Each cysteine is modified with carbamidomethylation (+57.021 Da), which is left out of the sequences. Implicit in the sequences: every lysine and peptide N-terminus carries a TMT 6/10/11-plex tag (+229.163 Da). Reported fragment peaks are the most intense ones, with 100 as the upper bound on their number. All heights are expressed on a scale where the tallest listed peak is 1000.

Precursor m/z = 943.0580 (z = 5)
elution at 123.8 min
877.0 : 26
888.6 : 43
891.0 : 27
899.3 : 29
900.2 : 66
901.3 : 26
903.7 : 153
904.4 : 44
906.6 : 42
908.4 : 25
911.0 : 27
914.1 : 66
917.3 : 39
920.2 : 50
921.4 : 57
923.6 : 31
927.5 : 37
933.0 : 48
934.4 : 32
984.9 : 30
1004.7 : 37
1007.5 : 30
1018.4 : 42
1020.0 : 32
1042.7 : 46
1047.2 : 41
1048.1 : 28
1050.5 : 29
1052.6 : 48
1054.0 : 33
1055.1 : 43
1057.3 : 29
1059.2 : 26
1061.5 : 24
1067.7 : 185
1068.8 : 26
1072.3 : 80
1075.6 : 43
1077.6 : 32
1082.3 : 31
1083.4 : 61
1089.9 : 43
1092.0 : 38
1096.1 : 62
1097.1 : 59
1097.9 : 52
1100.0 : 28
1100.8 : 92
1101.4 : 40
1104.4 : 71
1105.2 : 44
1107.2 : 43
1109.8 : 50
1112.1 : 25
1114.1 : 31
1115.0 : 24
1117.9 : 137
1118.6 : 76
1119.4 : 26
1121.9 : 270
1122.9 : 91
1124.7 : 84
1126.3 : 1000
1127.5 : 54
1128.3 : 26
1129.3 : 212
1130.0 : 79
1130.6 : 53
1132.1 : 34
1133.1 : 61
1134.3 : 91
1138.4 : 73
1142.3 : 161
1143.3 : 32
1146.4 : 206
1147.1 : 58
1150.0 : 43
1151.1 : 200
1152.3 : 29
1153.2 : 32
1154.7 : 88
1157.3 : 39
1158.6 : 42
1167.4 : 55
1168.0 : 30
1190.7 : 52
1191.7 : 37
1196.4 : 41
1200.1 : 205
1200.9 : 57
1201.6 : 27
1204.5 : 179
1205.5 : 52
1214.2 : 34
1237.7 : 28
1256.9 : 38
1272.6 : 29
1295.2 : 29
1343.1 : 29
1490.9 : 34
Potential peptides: none found
Neutral mass: 4710.254 Da

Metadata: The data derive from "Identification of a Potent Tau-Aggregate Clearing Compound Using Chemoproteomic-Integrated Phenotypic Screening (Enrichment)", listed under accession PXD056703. The sample was sourced from Homo sapiens. The sample was digested using trypsin. Mass spectrometer: Orbitrap Fusion Lumos. Fragmentation method: CID. Fragments were measured at unit resolution, so match them within 0.5 m/z.